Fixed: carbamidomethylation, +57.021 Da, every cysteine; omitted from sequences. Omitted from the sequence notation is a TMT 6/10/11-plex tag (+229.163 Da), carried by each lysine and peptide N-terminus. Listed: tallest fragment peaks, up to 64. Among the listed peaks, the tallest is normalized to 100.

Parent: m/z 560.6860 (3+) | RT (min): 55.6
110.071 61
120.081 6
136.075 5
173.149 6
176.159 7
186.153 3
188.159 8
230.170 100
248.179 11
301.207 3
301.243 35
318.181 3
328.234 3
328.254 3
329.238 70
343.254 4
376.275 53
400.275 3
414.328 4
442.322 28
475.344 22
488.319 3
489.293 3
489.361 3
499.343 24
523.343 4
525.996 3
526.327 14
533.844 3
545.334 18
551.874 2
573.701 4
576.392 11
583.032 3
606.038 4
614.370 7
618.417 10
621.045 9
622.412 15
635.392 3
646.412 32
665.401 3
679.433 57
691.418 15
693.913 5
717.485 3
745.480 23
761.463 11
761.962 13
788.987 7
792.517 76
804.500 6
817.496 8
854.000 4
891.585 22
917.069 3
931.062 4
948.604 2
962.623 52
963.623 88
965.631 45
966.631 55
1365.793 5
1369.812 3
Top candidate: AVVDKWFK - high, 90%
PTMs: only the fixed ones | Elemental formula: C73[13C]12H133N14[15N]3O17 | Precursor mass error: -1.0 ppm | Share of listed intensity explained: 18% | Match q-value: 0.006 | Source protein: Cystathionine beta-synthase (Cbs, Q91WT9) | Location: 315-322 | Organism: Mus musculus | Observed mass: 1679.036 Da | Residues the ladder does not order: K5-W6
Assigned peaks:
* 120.081 = F immonium
* 230.170 = whole tag
* 301.207 = b(1)+
* 376.275 = y(1)+
* 400.275 = b(2)+
* 499.343 = b(3)+
* 523.343 = y(2)+
* 533.844 = y(4)++
* 614.370 = b(4)+

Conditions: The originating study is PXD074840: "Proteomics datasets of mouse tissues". The biological source of the sample is Mus musculus. Recorded for this sample: strain: C57BL/6N; sex: male and female mixed in TMT set. For digestion, trypsin was used. Fragment spectra were generated by HCD and measured on Orbitrap Exploris 240.